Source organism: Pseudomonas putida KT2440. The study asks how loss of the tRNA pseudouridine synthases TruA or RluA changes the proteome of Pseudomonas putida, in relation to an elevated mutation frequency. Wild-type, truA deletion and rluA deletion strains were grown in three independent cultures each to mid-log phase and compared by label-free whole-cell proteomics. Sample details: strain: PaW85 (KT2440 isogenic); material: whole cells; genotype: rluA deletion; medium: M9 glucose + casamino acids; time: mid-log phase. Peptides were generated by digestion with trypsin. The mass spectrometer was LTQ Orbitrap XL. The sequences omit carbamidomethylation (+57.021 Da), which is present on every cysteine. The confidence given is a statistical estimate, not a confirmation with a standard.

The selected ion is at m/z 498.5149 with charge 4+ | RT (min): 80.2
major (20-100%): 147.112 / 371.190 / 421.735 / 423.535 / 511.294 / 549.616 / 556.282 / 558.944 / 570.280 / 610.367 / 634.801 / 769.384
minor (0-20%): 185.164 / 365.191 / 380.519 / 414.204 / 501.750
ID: RGLPFRDCHEIVGHAVK, 0.99
Chemical formula: C87H139N29O23S; Explained intensity: 74%; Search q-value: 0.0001
Ions assigned:
- y1, 147.112
- int. VGHA, 365.191
- b9 3+, 380.519
- b7 2+, 421.735
- b10 3+, 423.535
- b8 2+, 501.750
- y5, 511.294
- b14 3+, 558.944
- b9 2+, 570.280
- y6, 610.367
- b10 2+, 634.801
- b13 2+, 769.384